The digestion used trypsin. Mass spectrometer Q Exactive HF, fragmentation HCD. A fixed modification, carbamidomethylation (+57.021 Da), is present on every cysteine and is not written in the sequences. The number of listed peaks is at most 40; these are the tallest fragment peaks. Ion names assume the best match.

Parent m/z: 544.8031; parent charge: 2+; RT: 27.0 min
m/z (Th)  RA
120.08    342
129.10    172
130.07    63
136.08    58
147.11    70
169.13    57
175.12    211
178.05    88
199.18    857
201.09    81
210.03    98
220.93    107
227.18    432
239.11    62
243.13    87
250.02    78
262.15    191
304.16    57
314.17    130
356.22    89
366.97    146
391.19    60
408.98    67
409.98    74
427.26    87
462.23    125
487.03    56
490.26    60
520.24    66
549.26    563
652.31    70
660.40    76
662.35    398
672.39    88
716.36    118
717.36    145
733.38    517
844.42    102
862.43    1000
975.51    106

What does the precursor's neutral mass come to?
1087.592 Da [(m/z − 1.00728) × 2].

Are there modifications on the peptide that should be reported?
None.

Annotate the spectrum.
175.12  y(1) +R
262.15  y(2) +S
391.19  y(3) +E
462.23  y(4) +A
549.26  y(5) +S
662.35  y(6) +L
733.38  y(7) +A
862.43  y(8) +E
975.51  y(9) +L
227.18  b(2) +LL
356.22  b(3) +E
427.26  b(4) +A
716.36  y(7)-NH3
844.42  y(8)-H2O
199.18  a(2)
201.09  internal EA
243.13  internal LE
314.17  internal LEA

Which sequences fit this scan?
  LLEALSAESR (prob. 0.99)

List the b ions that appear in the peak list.
b2, b3 and b4.

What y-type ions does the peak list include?
y1, y2, y3, y4, y5, y6, y7, y8 and y9.